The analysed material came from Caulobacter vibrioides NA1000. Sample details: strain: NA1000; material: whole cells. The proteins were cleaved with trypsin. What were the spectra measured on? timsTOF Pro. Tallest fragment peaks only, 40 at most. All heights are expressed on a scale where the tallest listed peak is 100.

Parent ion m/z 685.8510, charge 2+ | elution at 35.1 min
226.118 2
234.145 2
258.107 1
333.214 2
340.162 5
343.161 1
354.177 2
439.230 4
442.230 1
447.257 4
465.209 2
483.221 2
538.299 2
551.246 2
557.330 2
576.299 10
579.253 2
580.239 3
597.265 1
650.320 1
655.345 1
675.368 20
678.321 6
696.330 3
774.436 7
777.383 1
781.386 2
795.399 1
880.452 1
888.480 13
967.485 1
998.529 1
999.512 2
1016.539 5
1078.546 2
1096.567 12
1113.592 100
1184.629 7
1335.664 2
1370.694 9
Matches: {"EGAPQNVVENVSK": "firm, 99%"}
Mods: none
Elemental formula: C57H95N17O22
Precursor error: +2.7 ppm
Matched intensity: 94%
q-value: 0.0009
Source protein: Large ribosomal subunit protein bL12 (rplL, B8GZW2)
Position in protein: 95-107
Observed mass: 1369.687 Da
Order not shown by the fragments: E1-G2, S12-K13
Peak identities: 234.145 y2 +SK, 333.214 y3 +V, 447.257 y4 +N, 576.299 y5 +E, 675.368 y6 +V, 774.436 y7 +V, 888.480 y8 +N, 1016.539 y9 +Q, 1113.592 y10 +P, 1184.629 y11 +A, 258.107 b3 +EGA, 483.221 b5 +PQ, 597.265 b6 +N, 696.330 b7 +V, 795.399 b8 +V, 998.529 y9-18, 999.512 y9-17, 1096.567 y10-17, 465.209 b5-18, 579.253 b6-18, 580.239 b6-17, 678.321 b7-18, 777.383 b8-18, 1370.694 p, 226.118 internal-PQ, 340.162 internal-PQN, 343.161 internal-VEN, 354.177 internal-GAPQ, 439.230 internal-PQNV, 442.230 internal-NVVE, 538.299 internal-PQNVV